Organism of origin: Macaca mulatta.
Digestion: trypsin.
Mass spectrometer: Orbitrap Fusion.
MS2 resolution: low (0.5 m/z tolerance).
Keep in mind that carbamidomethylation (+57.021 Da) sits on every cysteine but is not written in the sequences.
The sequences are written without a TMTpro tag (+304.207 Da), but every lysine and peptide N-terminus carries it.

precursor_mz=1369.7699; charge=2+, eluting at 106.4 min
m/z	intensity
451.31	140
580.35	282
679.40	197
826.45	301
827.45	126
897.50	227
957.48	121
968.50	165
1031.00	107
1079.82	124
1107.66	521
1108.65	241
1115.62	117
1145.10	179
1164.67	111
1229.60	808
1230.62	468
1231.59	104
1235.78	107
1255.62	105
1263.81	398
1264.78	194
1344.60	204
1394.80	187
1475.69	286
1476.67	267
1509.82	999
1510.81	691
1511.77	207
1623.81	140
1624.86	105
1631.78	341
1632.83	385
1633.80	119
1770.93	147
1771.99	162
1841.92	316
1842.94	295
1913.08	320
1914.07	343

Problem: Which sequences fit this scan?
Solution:
1. EQLKGVMDNFAAFVEK	99%

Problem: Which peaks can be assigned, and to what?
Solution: y1 (451.31), y2 (580.35), y3 (679.40), y4 (826.45), y4 isotope (827.45), y5 (897.50), b12++ (957.48), y6 (968.50), b13++ (1031.00), b4 (1107.66), b4 isotope (1108.65), y7 (1115.62), b5 (1164.67), y8 (1229.60), y8 isotope (1230.62), a6 (1235.78), b6 (1263.81), b6 isotope (1264.78), y9 (1344.60), b7 (1394.80), y10 (1475.69), y10 isotope (1476.67), b8 (1509.82), b8 isotope (1510.81), b9 (1623.81), b9 isotope (1624.86), y12 (1631.78), y12 isotope (1632.83), b10 (1770.93), b10 isotope (1771.99), b11 (1841.92), b11 isotope (1842.94), b12 (1913.08), b12 isotope (1914.07)

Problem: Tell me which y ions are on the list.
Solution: y1, y2, y3, y4, y5, y6, y7, y8, y9, y10 and y12.

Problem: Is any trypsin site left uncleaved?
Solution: The peptide has 1, after K4.

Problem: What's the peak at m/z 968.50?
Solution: Assignment for m/z 968.50: y6, i.e. the last 6 residues (AAFVEK), charge 1+.

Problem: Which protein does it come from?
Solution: Albumin (ALB, Q28522), residues 558 to 573 (other genes whose proteins hold it: 1).